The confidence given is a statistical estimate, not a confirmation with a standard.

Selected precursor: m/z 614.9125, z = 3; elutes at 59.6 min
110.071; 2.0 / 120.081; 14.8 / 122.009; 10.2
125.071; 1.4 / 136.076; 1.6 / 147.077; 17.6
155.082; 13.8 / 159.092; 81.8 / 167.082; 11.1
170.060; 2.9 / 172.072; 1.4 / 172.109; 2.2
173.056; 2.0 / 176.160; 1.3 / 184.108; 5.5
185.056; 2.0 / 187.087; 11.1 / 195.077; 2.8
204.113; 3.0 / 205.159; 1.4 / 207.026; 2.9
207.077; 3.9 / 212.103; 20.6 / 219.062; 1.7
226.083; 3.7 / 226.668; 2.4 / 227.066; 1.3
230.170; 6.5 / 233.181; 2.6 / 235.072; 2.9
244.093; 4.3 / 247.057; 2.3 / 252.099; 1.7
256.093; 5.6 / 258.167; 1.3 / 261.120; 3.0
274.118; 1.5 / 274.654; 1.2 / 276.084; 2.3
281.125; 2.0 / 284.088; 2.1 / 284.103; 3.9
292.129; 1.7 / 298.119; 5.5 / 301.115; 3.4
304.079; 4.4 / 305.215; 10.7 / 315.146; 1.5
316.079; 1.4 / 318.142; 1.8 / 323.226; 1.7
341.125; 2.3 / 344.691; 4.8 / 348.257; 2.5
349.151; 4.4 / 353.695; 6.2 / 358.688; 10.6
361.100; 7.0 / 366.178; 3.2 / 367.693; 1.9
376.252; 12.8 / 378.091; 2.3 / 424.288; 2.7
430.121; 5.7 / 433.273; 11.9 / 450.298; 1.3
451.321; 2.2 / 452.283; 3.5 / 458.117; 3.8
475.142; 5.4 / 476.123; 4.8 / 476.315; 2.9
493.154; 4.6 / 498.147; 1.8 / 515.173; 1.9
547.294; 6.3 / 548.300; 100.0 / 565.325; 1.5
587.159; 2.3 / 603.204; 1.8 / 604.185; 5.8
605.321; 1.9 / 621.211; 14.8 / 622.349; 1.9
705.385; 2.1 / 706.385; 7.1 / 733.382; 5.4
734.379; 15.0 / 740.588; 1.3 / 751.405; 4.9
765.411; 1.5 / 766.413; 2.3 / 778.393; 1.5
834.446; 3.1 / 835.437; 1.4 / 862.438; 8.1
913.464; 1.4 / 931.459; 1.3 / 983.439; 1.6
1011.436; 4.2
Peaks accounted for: 147.077 (y1) | 155.082 (internal PG) | 159.092 (imm W) | 172.072 (internal GN) | 173.056 (internal GD) | 184.108 (internal PN-28) | 207.026 (internal GC(mmts)) | 212.103 (internal PN) | 219.062 (internal C(mmts)P-28) | 244.093 (y2-17) | 247.057 (internal C(mmts)P) | 261.120 (y2) | 301.115 (y3-17) | 304.079 (internal PGC(mmts)) | 305.215 (cleaved tag) | 315.146 (internal WQ) | 318.142 (y3) | 348.257 (a1) | 361.100 (internal C(mmts)PN) | 366.178 (internal PNPG) | 376.252 (b1) | 378.091 (internal GC(mmts)GN) | 433.273 (b2) | 475.142 (internal PGC(mmts)GN) | 515.173 (internal PNPGC(mmts)) | 548.300 (b3) | 604.185 (y6-17) | 621.211 (y6) | 706.385 (a4) | 734.379 (b4) | 834.446 (a5) | 862.438 (b5) | 983.439 (a6) | 1011.436 (b6)
Top hit: (tmtpro)-AGDWQC(mmts)PNPGC(mmts)GNQ 99%
PTMs: a TMTpro tag on the N-terminus, methylthio (MMTS) blocking on C6 and methylthio (MMTS) blocking on C11
Chemical formula: C68[13C]7H112N20[15N]2O24S4
Cleavages seen: 10 of 13
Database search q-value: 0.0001
From protein: RNA-binding protein EWS (EWSR1, Q01844)
Organism: Homo sapiens
Neutral mass: 1841.716 Da
Order taken from the database: P7-N8, P9-C11

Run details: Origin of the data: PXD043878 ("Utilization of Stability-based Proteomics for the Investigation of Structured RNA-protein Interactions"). Sample source (organism): Homo sapiens. Recorded for this sample: strain: LNCaP; material: nuclear lysate. Protein digestion was performed with trypsin. Mass spectrometer: Orbitrap Exploris 480. Fragmentation method: HCD.